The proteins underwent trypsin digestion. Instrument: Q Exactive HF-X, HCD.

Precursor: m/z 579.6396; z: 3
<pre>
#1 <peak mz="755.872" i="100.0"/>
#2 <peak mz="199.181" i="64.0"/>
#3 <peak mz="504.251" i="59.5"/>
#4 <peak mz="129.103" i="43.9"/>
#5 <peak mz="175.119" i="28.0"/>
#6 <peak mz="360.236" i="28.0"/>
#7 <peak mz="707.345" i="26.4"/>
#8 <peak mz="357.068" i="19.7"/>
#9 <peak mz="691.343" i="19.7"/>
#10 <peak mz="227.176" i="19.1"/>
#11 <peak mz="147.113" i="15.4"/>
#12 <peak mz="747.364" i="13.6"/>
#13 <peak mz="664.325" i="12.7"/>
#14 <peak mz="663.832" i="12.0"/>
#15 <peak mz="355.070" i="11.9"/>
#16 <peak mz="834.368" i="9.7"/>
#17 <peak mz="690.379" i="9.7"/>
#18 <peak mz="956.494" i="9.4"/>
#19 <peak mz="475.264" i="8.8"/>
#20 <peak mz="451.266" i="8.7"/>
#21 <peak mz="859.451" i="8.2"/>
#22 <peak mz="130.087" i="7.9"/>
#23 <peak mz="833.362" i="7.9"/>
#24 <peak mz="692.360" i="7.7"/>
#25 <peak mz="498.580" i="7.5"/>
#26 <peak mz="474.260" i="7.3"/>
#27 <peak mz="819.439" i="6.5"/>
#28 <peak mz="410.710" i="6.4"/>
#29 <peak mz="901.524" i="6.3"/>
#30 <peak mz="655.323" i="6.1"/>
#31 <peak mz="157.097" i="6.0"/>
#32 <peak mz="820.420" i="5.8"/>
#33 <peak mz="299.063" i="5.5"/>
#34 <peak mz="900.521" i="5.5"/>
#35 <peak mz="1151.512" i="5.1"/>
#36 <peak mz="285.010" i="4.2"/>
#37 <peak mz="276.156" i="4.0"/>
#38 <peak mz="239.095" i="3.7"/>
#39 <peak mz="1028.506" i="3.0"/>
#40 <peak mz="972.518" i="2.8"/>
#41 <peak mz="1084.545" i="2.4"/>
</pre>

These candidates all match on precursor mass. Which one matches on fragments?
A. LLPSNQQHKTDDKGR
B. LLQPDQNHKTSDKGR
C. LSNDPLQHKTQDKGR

Candidate A: LLPSNQQHKTDDKGR.

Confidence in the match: 99%
Ions assigned:
y_13^2+	755.872
a_2	199.181
y_13^3+	504.251
y_1	175.119
y_3	360.236
y_12^2+	707.345
y_6	691.343
b_2	227.176
y_13-NH3^2+	747.364
y_11^2+	663.832
y_8	956.494
y_4	475.264
y_7	819.439
y_11-NH3^2+	655.323
y_9	1084.545